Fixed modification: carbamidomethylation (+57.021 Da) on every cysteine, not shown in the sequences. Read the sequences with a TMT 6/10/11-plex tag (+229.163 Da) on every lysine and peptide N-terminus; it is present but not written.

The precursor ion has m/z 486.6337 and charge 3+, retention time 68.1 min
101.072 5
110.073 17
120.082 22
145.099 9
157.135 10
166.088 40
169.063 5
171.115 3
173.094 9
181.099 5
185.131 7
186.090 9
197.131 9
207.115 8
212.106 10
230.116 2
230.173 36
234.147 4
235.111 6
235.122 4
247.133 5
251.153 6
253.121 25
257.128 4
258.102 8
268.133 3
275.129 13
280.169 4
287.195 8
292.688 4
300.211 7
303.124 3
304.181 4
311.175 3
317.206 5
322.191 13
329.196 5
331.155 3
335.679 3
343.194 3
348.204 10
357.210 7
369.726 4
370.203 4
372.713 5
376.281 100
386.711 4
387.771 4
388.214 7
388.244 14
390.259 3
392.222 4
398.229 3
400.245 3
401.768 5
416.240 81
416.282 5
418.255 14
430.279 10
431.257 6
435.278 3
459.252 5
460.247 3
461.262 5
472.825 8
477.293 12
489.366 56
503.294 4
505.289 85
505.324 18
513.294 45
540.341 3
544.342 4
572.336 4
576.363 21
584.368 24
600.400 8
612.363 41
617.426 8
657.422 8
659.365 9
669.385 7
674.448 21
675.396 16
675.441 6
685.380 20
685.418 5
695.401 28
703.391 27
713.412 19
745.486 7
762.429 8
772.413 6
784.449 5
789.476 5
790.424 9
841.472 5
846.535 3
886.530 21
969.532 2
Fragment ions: 376.281 is y1 +K, 489.366 is y2 +L, 617.426 is y3 +Q, 674.448 is y4 +G, 745.486 is y5 +A, 846.535 is y6 +T, 287.195 is b1 +G, 416.240 is b2 +E, 513.294 is b3 +P, 612.363 is b4 +V, 713.412 is b5 +T, 784.449 is b6 +A, 841.472 is b7 +G, 969.532 is b8 +Q, 600.400 is y3-NH3, 657.422 is y4-NH3, 398.229 is b2-H2O, 695.401 is b5-H2O, 388.244 is a2, 584.368 is a4, 685.418 is a5, 212.106 is int TAG-H2O, 230.116 is int TAG, 257.128 is int AGQ, 101.072 is Imm-Q, 230.173 is tag ion
Sequences that fit: {"GEPVTAGQLK": "99%"}
PTMs: only the fixed ones; Elemental formula: C59[13C]8H114N14[15N]2O19; Calculated mass: 1456.8655 Da; Precursor mass error: +9.4 ppm; Share of listed intensity explained: 44%; Protein match: Formate--tetrahydrofolate ligase 2 (fhs2, Q24ZZ8); Location: 232-241; Species: Desulfitobacterium hafniense

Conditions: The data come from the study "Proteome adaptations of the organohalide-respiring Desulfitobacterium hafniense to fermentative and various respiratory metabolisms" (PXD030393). Sampled organism(s): Desulfitobacterium hafniense DCB-2. The proteins had been digested by trypsin. MS/MS on Orbitrap Fusion Lumos, fragmentation by HCD.